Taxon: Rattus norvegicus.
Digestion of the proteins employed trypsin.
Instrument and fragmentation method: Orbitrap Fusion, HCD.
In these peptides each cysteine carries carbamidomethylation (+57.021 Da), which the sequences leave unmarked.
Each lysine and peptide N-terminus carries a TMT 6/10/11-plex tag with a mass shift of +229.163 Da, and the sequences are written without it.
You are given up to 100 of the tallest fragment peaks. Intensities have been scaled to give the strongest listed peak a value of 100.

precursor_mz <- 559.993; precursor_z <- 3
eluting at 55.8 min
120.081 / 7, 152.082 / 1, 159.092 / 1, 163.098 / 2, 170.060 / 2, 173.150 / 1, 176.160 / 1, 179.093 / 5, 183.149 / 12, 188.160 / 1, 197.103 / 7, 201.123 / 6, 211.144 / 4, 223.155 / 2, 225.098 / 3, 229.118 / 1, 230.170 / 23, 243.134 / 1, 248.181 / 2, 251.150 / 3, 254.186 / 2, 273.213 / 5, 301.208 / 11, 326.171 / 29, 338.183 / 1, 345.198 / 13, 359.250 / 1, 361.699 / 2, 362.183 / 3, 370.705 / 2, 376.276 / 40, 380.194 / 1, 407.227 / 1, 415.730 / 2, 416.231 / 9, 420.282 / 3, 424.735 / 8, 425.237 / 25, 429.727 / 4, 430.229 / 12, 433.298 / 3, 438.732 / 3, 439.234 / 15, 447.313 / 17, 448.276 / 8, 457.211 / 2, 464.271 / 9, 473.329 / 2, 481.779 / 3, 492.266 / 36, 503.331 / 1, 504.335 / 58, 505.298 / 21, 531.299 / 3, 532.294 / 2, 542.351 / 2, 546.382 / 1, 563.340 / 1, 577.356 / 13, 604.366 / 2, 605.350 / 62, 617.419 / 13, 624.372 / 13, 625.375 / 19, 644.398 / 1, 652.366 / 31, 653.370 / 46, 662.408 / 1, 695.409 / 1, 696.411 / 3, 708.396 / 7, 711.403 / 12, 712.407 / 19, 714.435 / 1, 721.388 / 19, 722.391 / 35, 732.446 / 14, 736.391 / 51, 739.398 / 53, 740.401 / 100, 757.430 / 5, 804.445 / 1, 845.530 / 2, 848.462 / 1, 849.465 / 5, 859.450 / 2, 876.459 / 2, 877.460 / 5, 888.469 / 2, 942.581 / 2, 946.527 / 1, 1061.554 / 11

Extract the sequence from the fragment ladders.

Since the precursor at m/z 559.993 has charge 3+, its neutral mass is 1676.957 Da.

The y ions, taken from the C-terminus, build up from water plus a proton (19.018):
y1 376.276: +357.258 = K(+229.16)
y2 447.313: +71.037 = A
y3 504.335: +57.022 = G
y4 617.419: +113.084 = L/I
y5 732.446: +115.027 = D
y6 845.530: +113.084 = L/I
y7 942.581: +97.051 = P
How far from the last y ion to MH+? 735.38 = an unassigned stretch

b ions, from the N-terminus, starting at a proton (1.007):
b1 345.198: +344.191 = D with the terminal +229.16
b2 492.266: +147.068 = F
b3 605.350: +113.084 = L/I
b4 736.391: +131.041 = M
b6 946.527: +210.136 = a gap consistent with L/I + P
b7 1061.554: +115.027 = D

The match is the peptide DFIMPLDLGAK. Its calculated mass is 1676.958 Da. Caveat: nothing in these steps tells L from I.

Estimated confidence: 0.99
Fragment matches: 120.081 imm(F), 230.170 cleaved tag, 326.171 int(PLD), 345.198 b1, 359.250 y1-NH3, 376.276 y1, 447.313 y2, 457.211 int(MPLD), 464.271 a2, 492.266 b2, 504.335 y3, 577.356 a3, 605.350 b3, 617.419 y4, 708.396 a4, 714.435 y5-H2O, 732.446 y5, 736.391 b4, 845.530 y6, 942.581 y7, 946.527 b6, 1061.554 b7